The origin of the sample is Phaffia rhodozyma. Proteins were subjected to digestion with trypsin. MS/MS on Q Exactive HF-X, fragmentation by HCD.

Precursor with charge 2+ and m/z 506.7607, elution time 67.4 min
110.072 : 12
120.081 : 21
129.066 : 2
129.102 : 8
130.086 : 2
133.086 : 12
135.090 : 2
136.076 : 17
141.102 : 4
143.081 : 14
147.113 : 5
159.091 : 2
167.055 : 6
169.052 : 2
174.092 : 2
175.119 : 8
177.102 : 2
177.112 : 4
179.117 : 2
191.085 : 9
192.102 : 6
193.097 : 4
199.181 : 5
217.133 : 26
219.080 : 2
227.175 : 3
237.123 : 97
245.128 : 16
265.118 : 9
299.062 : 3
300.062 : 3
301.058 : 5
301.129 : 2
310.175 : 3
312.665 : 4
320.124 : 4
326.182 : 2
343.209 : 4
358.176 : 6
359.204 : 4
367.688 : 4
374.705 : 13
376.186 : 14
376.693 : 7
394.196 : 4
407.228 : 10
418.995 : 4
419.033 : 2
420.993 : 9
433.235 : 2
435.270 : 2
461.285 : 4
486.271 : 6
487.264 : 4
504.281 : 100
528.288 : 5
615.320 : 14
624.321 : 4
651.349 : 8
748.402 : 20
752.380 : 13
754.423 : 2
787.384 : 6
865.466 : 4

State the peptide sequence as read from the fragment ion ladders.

Given a precursor m/z of 506.7607 and a charge of 2+, the neutral mass equals 1011.507 Da.

y series (read from the C-terminus; start 19.018, water plus a proton):
y1 147.113: +128.095 = K
y2 310.175: +163.062 = Y
y3 407.228: +97.053 = P
y4 504.281: +97.053 = P
y5 651.349: +147.068 = F
y6 748.402: +97.053 = P
Last y -> MH+ (whole peptide): 264.11 = tentatively T + Y, order unknown

Putting the steps together: [264.11 Da]PFPPYK. This is not a full sequence.

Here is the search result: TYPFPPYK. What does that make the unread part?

The gap of 264.11 is TY, calculated 264.111.
The peptide's calculated mass is 1011.507 Da.

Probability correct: 0.99
Fragment annotation:
  120.08 immonium F
  129.10 y1-H2O+
  130.09 y1-NH3+
  136.08 immonium Y
  147.11 y1+
  217.13 internal PF-CO
  237.12 a2+
  245.13 internal PF
  265.12 b2+
  310.18 y2+
  326.18 y5++
  358.18 internal PPY
  374.71 y6++
  407.23 y3+
  486.27 y4-H2O+
  504.28 y4+
  651.35 y5+
  748.40 y6+